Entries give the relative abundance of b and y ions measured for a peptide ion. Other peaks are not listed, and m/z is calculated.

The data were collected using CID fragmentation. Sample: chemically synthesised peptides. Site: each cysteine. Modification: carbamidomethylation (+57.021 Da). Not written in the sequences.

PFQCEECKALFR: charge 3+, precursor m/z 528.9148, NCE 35
175.119: 2% (y1)
218.139: 3% (y3^2+)
245.128: 13% (b2)
317.705: 2% (y5^2+)
322.187: 5% (y2)
373.187: 11% (b3)
397.721: 29% (y6^2+)
435.271: 14% (y3)
462.242: 8% (y7^2+)
506.309: 31% (y4)
575.736: 3% (b9^2+)
606.779: 37% (y9^2+)
634.404: 7% (y5)
662.260: 91% (b5)
670.808: 67% (y10^2+)
744.342: 100% (y11^2+)
791.303: 11% (b6)
794.434: 4% (y6)
923.477: 2% (y7)
951.333: 3% (b7)
1079.428: 1% (b8)

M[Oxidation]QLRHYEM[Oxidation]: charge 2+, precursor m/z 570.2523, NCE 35
166.053: 6% (y1)
276.101: 7% (b2)
295.096: 6% (y2)
341.676: 2% (b5^2+)
389.185: 5% (b3)
423.208: 13% (b6^2+)
458.159: 13% (y3)
487.729: 100% (b7^2+)
496.735: 12% (y7^2+)
545.286: 12% (b4)
595.218: 7% (y4)
682.345: 19% (b5)
751.319: 10% (y5)
845.409: 22% (b6)
864.403: 9% (y6)
974.451: 18% (b7)
992.462: 3% (y7)

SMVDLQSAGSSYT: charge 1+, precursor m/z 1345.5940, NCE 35
433.175: 3% (b4)
457.193: 2% (y4)
546.259: 8% (b5)
585.251: 8% (y6)
672.284: 30% (y7)
674.318: 18% (b6)
761.350: 23% (b7)
800.342: 23% (y8)
832.387: 38% (b8)
889.408: 30% (b9)
913.426: 15% (y9)
976.440: 49% (b10)
1028.453: 21% (y10)
1063.472: 43% (b11)
1127.521: 15% (y11)
1226.536: 100% (b12)

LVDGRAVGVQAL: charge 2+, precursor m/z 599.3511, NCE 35
203.139: 5% (y2)
213.160: 4% (b2)
328.187: 3% (b3)
331.198: 30% (y3)
356.211: 12% (b7^2+)
384.722: 2% (b8^2+)
430.266: 3% (y4)
434.256: 3% (b9^2+)
487.287: 20% (y5)
493.275: 5% (y10^2+)
498.285: 29% (b10^2+)
533.804: 95% (b11^2+)
541.309: 11% (b5)
542.809: 3% (y11^2+)
586.356: 7% (y6)
612.346: 9% (b6)
657.393: 2% (y7)
711.415: 66% (b7)
768.436: 9% (b8)
867.505: 100% (b9)
870.516: 6% (y9)
985.543: 24% (y10)
995.563: 23% (b10)
1066.600: 2% (b11)

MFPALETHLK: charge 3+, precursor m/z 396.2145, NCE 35
279.116: 14% (b2)
454.764: 100% (y8^2+)
528.298: 15% (y9^2+)